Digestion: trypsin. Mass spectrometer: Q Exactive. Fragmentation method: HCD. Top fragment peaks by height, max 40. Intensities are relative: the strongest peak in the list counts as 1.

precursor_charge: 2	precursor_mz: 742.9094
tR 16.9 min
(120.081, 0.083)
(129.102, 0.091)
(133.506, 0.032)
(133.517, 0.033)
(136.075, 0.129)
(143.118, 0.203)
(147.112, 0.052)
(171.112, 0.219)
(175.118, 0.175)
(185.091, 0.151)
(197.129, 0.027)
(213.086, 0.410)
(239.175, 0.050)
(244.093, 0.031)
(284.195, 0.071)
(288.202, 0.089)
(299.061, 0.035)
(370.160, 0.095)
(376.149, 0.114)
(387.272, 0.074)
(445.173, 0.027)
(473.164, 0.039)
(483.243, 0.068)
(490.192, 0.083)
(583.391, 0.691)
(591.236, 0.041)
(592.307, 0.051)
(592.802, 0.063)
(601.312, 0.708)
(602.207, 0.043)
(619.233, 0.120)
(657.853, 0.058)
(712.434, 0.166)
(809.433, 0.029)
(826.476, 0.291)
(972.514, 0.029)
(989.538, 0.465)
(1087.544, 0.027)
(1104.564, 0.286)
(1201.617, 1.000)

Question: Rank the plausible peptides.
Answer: GLIPDYNEPVVIR (confidence 0.99)

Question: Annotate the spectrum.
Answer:
| m/z | ion |
|---|---|
| 175.118 | y1 |
| 288.202 | y2 |
| 387.272 | y3 |
| 583.391 | y5 |
| 712.434 | y6 |
| 826.476 | y7 |
| 989.538 | y8 |
| 1104.564 | y9 |
| 1201.617 | y10 |
| 601.312 | y10^2 |
| 657.853 | y11^2 |
| 171.112 | b2 |
| 284.195 | b3 |
| 972.514 | y8-NH3 |
| 1087.544 | y9-NH3 |
| 592.307 | y10-H2O^2 |
| 592.802 | y10-NH3^2 |
| 143.118 | a2 |
| 185.091 | int(PD-CO) |
| 197.129 | int(PV) |
| 213.086 | int(PD) |
| 244.093 | int(NE) |
| 376.149 | int(PDY) |
| 490.192 | int(PDYN) |
| 619.233 | int(PDYNE) |
| 136.075 | imm(Y) |

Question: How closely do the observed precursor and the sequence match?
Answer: The error is +0.5 ppm relative to the theoretical m/z of 742.9090.